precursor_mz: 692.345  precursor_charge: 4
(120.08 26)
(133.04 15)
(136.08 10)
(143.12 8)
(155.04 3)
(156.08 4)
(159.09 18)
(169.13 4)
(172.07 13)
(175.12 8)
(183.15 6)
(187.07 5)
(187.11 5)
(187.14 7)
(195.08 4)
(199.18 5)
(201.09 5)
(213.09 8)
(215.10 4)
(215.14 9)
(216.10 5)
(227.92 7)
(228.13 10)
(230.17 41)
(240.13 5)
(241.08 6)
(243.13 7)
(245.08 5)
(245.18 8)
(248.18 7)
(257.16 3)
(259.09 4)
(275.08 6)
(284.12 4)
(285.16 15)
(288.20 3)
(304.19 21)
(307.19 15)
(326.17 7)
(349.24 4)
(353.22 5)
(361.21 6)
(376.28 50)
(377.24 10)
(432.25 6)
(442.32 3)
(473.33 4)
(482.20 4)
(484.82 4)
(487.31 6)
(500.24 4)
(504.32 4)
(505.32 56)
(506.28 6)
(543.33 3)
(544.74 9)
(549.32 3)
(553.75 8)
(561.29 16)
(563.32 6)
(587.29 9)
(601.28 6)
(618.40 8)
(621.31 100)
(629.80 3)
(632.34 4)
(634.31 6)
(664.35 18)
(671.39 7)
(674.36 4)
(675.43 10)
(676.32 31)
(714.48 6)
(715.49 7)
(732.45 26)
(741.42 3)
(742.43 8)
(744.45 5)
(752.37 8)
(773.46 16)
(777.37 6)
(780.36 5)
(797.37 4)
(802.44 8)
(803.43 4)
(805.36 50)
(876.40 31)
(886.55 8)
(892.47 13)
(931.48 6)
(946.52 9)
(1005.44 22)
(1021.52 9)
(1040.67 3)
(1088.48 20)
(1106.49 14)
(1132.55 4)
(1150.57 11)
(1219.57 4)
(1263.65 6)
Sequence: (tmt)-MAEDEAETIGNLIEEC(cam)GGLEK(tmt) - 99%
Modified residues: a TMT 6/10/11-plex tag on the N-terminus, carbamidomethylation on C16 and a TMT 6/10/11-plex tag on K21
Monoisotopic mass: 2765.3505 Da
Cleavages seen: 18 of 20
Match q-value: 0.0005
Protein: Importin subunit alpha-3 (KPNA4, O00629)
Protein positions: 441-461
Protein's organism: Homo sapiens
Order not shown by the fragments: G10-L12
Peak assignments:
y1 +K(tmt)	376.28
y2 +E	505.32
y3 +L	618.40
y4 +G	675.43
y5 +G	732.45
y6 +C(cam)	892.47
y7 +E	1021.52
y8 +E	1150.57
y9 +I	1263.65
b1 +(tmt)-M	361.21
b2 +A	432.25
b3 +E	561.29
b4 +D	676.32
b5 +E	805.36
b6 +A	876.40
b7 +E	1005.44
b8 +T	1106.49
b9 +I	1219.57
y2-H2O	487.31
y8-H2O	1132.55
b8-H2O	1088.48
a5	777.37
GGL internal	228.13
C(cam)GG internal	275.08
IGN internal	285.16
imm. C(cam)	133.04
tag ion	230.17

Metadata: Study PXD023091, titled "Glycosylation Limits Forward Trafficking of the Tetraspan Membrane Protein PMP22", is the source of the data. Species: Homo sapiens. Sample conditions: strain: HEK293; material: cell lysate; treatment: anti-myc co-immunoprecipitation (PMP22 bait); extract: anti-myc immunoprecipitate; method: TMT 6-plex, MudPIT LC-MS/MS. The proteins were cleaved with trypsin. Precursor fragmentation: HCD.